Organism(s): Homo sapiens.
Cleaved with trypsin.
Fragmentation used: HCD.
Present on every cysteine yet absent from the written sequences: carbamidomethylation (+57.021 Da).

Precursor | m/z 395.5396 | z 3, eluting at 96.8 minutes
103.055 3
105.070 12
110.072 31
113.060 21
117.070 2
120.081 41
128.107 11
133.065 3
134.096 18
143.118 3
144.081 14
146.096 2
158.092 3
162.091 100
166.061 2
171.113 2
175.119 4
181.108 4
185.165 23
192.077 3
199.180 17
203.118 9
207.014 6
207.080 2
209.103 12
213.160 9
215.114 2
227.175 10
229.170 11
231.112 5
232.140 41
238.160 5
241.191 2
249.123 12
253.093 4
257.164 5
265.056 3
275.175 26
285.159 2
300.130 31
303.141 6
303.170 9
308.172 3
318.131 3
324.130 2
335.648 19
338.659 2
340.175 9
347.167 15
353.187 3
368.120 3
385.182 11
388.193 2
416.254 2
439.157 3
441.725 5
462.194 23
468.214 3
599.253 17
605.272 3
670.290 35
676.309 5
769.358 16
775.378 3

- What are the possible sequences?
  (ac)-FLIVAHDDGR (confidence 0.99)

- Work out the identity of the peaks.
  y1: 175.119
y2: 232.140
y3: 347.167
y4: 462.194
y5: 599.253
y5^2: 300.130
y6: 670.290
y6^2: 335.648
y7: 769.358
y7^2: 385.182
y8^2: 441.725
b2: 303.170
b3: 416.254
y1-NH3: 158.092
y2-NH3: 215.114
b2-H2O: 285.159
a1: 162.091
a2: 275.175
int VA-CO: 143.118
int VA: 171.113
int AH-CO: 181.108
int IV-CO: 185.165
int LI-CO: 199.180
int AH: 209.103
int IV: 213.160
int LI: 227.175
int HD: 253.093
int VAH: 308.172
int AHD: 324.130
int HDD: 368.120
int AHDD: 439.157
Imm-H: 110.072
Imm-F: 120.081

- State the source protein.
  Fascin (FSCN1, Q16658), residues 91 to 100.

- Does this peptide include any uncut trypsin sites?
  Count: 0.